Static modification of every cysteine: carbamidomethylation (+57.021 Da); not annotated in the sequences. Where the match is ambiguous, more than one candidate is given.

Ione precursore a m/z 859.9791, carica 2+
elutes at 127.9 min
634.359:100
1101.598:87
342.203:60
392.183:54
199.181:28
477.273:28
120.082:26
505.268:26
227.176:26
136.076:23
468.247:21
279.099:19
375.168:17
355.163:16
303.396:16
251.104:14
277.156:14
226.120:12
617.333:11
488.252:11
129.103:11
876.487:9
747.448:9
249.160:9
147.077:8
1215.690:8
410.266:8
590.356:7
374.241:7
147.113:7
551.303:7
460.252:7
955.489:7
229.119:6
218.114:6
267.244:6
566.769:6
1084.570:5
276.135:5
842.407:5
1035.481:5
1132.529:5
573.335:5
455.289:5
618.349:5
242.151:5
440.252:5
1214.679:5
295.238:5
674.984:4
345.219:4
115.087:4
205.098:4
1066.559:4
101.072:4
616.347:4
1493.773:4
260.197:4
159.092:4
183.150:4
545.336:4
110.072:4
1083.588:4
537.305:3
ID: LLDYLPQEIPYNLK, 99%
PTMs: none; Formula: C82H127N17O23; Monoisotopic mass: 1717.9291 Da; Mass error: +8.5 ppm; Explained intensity: 79%; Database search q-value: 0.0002; Stretches of unproven order: P6-Q7
Peak labels: 101.072 imm(Q), 129.103 y1-H2O, 136.076 imm(Y), 147.113 y1, 199.181 a2, 226.120 int. PQ, 227.176 b2, 229.119 int. LD, 249.160 int. YL-CO, 251.104 int. DY-CO, 260.197 y2, 277.156 int. YL, 279.099 int. DY, 342.203 b3, 355.163 int. PQE, 374.241 y3, 375.168 int. PYN, 392.183 int. LDY, 468.247 int. LPQE, 477.273 a4, 488.252 int. IPYN, 505.268 b4, 537.305 y4, 551.303 y9^2, 590.356 a5, 617.333 y5-NH3, 618.349 b5, 634.359 y5, 747.448 y6, 876.487 y7, 955.489 b8-NH3, 1083.588 y9-H2O, 1084.570 y9-NH3, 1101.598 y9, 1214.679 y10

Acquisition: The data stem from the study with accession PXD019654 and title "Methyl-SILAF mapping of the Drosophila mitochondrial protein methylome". The sample was taken from Drosophila melanogaster. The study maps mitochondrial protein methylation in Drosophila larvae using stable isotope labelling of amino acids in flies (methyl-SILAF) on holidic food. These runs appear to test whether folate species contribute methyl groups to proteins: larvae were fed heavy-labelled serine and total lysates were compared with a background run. Proteolysis: trypsin. Fragmented using HCD.